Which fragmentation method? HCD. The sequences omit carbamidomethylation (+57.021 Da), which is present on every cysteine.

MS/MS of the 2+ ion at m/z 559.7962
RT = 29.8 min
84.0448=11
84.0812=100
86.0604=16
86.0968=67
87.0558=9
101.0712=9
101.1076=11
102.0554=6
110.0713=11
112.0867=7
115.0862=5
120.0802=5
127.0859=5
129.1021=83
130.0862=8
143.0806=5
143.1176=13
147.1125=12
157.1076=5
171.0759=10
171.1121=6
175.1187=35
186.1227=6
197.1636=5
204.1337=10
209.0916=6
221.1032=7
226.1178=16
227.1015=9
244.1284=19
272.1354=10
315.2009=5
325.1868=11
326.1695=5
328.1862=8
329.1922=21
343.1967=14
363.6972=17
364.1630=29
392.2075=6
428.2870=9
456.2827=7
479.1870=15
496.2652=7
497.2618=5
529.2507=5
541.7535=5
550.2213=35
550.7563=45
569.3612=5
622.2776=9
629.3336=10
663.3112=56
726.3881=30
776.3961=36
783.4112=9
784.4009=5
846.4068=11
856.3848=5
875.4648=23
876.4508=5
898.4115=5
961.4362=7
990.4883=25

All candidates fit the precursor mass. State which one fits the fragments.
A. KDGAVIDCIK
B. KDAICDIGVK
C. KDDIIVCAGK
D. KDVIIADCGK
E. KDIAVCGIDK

D fits best.

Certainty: confident
Labelled peaks: 84.0812 imm(K-NH3); 86.0968 imm(L/I); 101.1076 a1; 129.1021 y1-H2O; 130.0862 y1-NH3; 147.1125 y1; 186.1227 y2-H2O; 204.1337 y2; 226.1178 b2-H2O; 227.1015 b2-NH3; 244.1284 b2; 315.2009 a3; 325.1868 b3-H2O; 326.1695 b3-NH3; 328.1862 int(DVI); 343.1967 b3; 364.1630 y3; 428.2870 a4; 456.2827 b4; 479.1870 y4; 550.2213 y5; 569.3612 b5; 663.3112 y6; 776.3961 y7; 875.4648 y8; 990.4883 y9